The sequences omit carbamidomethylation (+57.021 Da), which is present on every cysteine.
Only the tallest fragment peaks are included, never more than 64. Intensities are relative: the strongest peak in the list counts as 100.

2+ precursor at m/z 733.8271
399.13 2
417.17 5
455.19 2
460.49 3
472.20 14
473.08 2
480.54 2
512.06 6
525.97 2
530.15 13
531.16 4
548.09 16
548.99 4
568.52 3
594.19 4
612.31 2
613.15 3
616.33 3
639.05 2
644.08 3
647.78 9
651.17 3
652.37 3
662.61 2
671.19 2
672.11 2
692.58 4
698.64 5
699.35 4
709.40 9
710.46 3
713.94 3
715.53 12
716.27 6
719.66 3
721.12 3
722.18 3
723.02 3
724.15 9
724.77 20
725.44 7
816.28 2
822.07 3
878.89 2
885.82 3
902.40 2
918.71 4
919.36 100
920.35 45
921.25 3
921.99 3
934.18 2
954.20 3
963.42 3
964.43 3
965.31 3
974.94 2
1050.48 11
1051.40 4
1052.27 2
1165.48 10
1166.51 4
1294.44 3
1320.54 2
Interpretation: ATEDMPLDNDAFK - 0.99
Mods: none | Chemical formula: C62H95N15O24S | Calculated monoisotopic mass: 1465.6395 Da | Error: +0.1 ppm | Matched intensity: 63% | Cleavages seen: 7 of 12 | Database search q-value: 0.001 | From protein: Purple acid phosphatase (KP509_05G097200, A0A8T2V159) | Location: 39-51 | Neutral mass: 1465.640 Da | Order not shown by the fragments: A1-T2, P6-L7, N9-F12
Annotated peaks: b4-H2O 399.13; b4 417.17; b5-H2O 530.15; b5-H2O isotope 531.16; b5 548.09; b5 isotope 548.99; y5 594.19; y11²⁺ 647.78; y6 709.40; y6 isotope 710.46; precursor-H2O²⁺ 724.77; y8-NH3 902.40; y8 919.36; y8 isotope 920.35; y9 1050.48; y9 isotope 1051.40; y10 1165.48; y10 isotope 1166.51; y11 1294.44; b12 1320.54

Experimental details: The biological material was derived from Ceratopteris richardii. Sample conditions: run type: fraction series; material: frond extract; extract: native extract, size exclusion chromatography. The proteins had been digested by trypsin. The spectra were recorded on Orbitrap Fusion. Fragment m/z values are accurate only to about 0.5.